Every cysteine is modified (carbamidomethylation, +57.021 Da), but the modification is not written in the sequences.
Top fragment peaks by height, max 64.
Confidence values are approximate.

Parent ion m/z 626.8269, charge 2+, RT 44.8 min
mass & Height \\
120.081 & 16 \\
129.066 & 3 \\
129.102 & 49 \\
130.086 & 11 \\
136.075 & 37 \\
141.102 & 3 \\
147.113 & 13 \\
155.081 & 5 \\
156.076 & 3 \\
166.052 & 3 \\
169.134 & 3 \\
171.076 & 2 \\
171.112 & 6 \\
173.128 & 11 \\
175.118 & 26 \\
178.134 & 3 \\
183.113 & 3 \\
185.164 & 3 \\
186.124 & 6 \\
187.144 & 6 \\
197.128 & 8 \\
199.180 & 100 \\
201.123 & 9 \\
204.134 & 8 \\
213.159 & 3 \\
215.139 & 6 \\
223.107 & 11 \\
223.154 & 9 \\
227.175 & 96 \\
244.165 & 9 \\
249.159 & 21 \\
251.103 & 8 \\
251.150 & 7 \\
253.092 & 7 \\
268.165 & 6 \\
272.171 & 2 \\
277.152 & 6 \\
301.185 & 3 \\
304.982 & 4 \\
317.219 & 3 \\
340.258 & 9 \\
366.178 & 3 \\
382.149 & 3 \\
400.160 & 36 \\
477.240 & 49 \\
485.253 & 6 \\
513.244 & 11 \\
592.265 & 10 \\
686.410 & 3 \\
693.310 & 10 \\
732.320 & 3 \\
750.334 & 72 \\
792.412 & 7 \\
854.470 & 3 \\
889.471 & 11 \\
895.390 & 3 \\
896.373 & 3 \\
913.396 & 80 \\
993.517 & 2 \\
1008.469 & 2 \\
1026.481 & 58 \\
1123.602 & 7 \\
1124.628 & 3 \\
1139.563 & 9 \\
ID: ILLYGTDGSGTR - 99%
PTMs: none
Formula: C54H89N15O19
Monoisotopic mass: 1251.6459 Da
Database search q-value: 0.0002
Species: Mus musculus
Neutral mass: 1251.639 Da
Stretches of unproven order: G8-T11
Assignments: 175.118 is y1, 477.240 is y5, 592.265 is y6, 693.310 is y7, 750.334 is y8, 913.396 is y9, 1026.481 is y10, 1139.563 is y11, 227.175 is b2, 340.258 is b3, 732.320 is y8-H2O, 895.390 is y9-H2O, 896.373 is y9-NH3, 1008.469 is y10-H2O, 199.180 is a2, 249.159 is LY-CO internal, 277.152 is LY internal, 136.075 is Y immonium

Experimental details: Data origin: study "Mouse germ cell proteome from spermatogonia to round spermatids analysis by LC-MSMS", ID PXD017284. Taxon: Mus musculus. Sample details: material: male germ cells; fraction: fraction 4. Digest: trypsin. The peptide ions were fragmented by HCD; the mass spectrometer was Q Exactive HF.